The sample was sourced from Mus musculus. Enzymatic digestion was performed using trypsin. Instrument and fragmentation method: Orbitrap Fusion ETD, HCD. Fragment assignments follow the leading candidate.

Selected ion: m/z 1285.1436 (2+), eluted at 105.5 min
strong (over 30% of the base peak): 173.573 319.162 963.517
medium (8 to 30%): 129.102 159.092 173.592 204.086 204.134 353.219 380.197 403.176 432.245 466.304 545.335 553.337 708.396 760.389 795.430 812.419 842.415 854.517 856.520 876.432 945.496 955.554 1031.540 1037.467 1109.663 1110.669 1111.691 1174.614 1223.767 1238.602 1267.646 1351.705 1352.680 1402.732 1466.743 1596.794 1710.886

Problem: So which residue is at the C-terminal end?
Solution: K, that is, lysine.

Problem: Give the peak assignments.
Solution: 129.102 (y1-H2O+), 159.092 (imm(W)), 204.134 (y2+), 319.162 (y3+), 353.219 (internal-PVGV), 403.176 (b3-H2O+), 432.245 (y4+), 466.304 (internal-PVGVL), 545.335 (y5+), 708.396 (y6+), 795.430 (y7+), 842.415 (b8-H2O+), 945.496 (y9-H2O+), 963.517 (y9+), 1031.540 (y19++), 1174.614 (y11-CH4SO+), 1238.602 (y11+), 1351.705 (y12+), 1596.794 (y14+)

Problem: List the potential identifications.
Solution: FSWSPVGVLMNIM(ox)QPASYLLN(deam)GK
Conf.: high